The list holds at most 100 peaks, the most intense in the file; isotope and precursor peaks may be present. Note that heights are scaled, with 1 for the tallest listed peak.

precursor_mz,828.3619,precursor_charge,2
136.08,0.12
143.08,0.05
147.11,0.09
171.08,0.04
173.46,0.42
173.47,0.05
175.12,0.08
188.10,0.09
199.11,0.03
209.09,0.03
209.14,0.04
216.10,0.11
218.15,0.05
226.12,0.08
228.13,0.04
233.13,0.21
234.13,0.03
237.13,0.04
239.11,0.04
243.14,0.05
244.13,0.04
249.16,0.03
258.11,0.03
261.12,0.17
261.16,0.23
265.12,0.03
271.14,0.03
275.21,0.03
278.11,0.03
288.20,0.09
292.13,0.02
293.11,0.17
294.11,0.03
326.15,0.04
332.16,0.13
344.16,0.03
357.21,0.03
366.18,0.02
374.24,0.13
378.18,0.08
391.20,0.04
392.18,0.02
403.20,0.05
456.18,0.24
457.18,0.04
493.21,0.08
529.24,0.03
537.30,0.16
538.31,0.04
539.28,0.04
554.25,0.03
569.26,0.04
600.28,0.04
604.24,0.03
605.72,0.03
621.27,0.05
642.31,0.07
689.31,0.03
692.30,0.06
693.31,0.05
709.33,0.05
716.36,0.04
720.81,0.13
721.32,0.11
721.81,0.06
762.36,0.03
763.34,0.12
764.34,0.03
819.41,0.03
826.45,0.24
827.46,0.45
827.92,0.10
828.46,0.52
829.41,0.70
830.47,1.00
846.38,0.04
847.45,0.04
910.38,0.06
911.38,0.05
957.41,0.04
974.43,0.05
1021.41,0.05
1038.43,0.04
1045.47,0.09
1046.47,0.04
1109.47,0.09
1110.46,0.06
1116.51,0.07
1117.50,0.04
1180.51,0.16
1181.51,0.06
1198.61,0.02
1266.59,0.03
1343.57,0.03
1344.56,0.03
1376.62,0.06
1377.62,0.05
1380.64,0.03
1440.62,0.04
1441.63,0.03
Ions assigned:
y1 +K 147.11
y2 +A 218.15
y3 +C(cam) 378.18
y4 +D 493.21
y5 +Q 621.27
y6 +A 692.30
y7 +A 763.34
y8 +M(ox) 910.38
y9 +Q 1038.43
y10 +A 1109.47
y11 +A 1180.51
y12 +Y 1343.57
y13 +P 1440.62
y13(2+) 720.81
b2 +NT 216.10
y5-NH3 604.24
y8-CH4SO 846.38
y9-CH4SO 974.43
y9-NH3 1021.41
y10-CH4SO 1045.47
y11-CH4SO 1116.51
y13-CH4SO 1376.62
b5-H2O 529.24
b6-H2O 600.28
a2 188.10
int(AAQ) 271.14
int(PYA) 332.16
int(PYAA) 403.20
immonium Y 136.08
y6 isotope 693.31
y13(2+) isotope 721.32
y13(2+) 2nd isotope 721.81
y7 isotope 764.34
y8 isotope 911.38
y10-CH4SO isotope 1046.47
y10 isotope 1110.46
y11-CH4SO isotope 1117.50
y11 isotope 1181.51
y12 isotope 1344.56
y13-CH4SO isotope 1377.62
y13 isotope 1441.63
Best hit: NTPYAAQM(ox)AAQDC(cam)AK - secure
Modified residues: oxidation on M8 and carbamidomethylation on C13
Monoisotopic mass: 1654.7079 Da
Mass error: +0.8 ppm
Share of listed intensity explained: 29%
Precursor neutral mass: 1654.709 Da

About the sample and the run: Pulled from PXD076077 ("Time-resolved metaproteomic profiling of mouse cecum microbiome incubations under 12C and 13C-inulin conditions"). Peptides were generated by digestion with trypsin. The mass spectrometer used was Orbitrap Fusion, with HCD as the fragmentation method.